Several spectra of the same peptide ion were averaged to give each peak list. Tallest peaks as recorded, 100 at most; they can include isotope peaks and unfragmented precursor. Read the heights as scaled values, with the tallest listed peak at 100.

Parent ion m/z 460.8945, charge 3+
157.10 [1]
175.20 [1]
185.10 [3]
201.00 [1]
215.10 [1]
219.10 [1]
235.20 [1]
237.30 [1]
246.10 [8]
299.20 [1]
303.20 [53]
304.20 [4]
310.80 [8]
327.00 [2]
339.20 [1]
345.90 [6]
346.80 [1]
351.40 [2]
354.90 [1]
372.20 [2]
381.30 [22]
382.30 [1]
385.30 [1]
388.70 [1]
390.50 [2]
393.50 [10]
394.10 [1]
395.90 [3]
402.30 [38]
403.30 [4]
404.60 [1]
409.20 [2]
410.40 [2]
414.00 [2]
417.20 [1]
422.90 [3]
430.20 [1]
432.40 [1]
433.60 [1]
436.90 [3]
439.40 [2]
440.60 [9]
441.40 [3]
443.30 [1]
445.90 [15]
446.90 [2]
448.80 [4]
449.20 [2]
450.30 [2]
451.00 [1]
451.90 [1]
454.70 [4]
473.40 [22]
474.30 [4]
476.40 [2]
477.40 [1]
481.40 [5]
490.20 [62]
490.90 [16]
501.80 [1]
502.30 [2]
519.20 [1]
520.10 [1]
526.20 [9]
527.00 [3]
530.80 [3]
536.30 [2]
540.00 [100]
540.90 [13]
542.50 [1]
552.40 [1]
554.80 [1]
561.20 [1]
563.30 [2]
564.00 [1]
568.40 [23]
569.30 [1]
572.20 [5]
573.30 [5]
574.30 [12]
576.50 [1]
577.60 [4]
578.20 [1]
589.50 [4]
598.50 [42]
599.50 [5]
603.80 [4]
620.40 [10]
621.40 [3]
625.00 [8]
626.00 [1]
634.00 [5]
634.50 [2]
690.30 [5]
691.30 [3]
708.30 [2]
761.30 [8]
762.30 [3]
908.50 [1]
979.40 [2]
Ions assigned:
  540.00 b10(2+)
  490.20 b4 or b9(2+)
  303.20 y3
  402.30 y4
  568.40 b11(2+)
  381.30 b7(2+)
  473.40 y5
  445.90 b8-H2O(2+)
  620.40 y6
  761.30 b7
  246.10 y2
  310.80 y6(2+)
  690.30 b6
  474.30 y5 13C
  403.30 y4 13C
  603.80 b12(2+)
  454.70 b8(2+)
  621.40 y6 13C
  762.30 b7 13C
  979.40 b9
Putative peptide: M(ox)RGEAEAFAVGAR (99%)
Modified residues: oxidation on M1 | Theoretical neutral mass: 1379.6616 Da | Explained intensity: 60% | Bond coverage: 7 of 12 | Species: Rattus norvegicus | Residues the ladder does not order: M1-E6

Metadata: In terms of species, the sample is from Rattus norvegicus. These are CID spectra. Low-resolution MS/MS; allow 0.5 m/z on fragment masses.